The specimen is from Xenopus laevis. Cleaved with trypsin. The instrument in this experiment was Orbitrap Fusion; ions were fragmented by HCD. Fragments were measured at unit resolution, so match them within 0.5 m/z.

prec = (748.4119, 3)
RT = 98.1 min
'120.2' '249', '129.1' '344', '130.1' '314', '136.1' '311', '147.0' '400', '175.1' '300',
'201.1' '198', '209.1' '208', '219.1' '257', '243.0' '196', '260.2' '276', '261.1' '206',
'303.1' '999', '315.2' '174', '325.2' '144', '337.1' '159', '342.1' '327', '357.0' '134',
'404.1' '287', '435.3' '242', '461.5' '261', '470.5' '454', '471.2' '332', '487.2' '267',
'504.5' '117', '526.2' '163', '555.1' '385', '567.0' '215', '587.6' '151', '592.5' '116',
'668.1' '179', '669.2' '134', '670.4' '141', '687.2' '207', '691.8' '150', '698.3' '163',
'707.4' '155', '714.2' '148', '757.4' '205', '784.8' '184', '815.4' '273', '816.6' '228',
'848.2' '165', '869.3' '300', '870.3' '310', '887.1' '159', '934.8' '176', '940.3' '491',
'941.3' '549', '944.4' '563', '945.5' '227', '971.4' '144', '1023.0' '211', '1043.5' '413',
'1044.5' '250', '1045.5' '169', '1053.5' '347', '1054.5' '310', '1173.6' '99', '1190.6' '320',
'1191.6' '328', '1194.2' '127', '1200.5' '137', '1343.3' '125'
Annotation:
ion	m/z
y1-H2O	129.1
y1	147.0
b2	209.1
b4++ or y2-NH3	243.0
y2	260.2
b3	337.1
b8++	435.3
b9++	470.5
y4	487.2
y6	687.2
b6	698.3
y7	815.4
b8	869.3
b9	940.3
y8	944.4
y8 isotope	945.5
y9	1043.5
y9 isotope	1044.5
b10	1053.5
y10-NH3	1173.6
y10	1190.6
b11	1200.5
Candidate: AHQFTIGNALFVEQTVNILK (very strong)
Modified residues: none | Chemical formula: C103H163N27O29 | Intensity explained: 39% | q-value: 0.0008